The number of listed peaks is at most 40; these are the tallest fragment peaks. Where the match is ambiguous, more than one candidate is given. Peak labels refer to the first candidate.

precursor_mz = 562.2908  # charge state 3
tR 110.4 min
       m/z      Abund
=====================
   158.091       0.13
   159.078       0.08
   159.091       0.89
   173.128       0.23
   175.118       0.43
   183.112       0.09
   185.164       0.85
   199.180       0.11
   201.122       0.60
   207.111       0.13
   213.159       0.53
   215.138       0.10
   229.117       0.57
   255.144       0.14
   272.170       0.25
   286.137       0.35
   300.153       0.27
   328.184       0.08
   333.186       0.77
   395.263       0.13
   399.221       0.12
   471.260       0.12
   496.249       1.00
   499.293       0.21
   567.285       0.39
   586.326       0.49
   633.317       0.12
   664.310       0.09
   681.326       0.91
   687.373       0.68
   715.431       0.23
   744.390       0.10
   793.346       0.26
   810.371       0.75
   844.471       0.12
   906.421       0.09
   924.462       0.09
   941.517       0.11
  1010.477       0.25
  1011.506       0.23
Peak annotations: y1+ 175.12, y3+ 333.19, y4+ 496.25, y5+ 567.29, y6+ 681.33, y7+ 810.37, y9+ 1010.48, b2+ 213.16, y1-NH3+ 158.09, y7-NH3+ 793.35, y8-NH3+ 906.42, b7-H2O+ 744.39, a2+ 185.16, internal SI-CO 173.13, internal SI-H2O 183.11, internal SI 201.12, internal LD 229.12, internal LDA 300.15, internal VLD 328.18, internal VLDA 399.22
Top hit: LVLDAYSIENAYGTR, almost certain, 99%
Chemical formula: C75H117N19O25
Mass error: +2.2 ppm
Cleavages seen: 8 of 14
Measured neutral mass: 1683.851 Da
Stretches of unproven order: L1-V2, L3-Y6, S7-I8, G13-T14

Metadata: The digest was prepared with trypsin. Acquired on Q Exactive.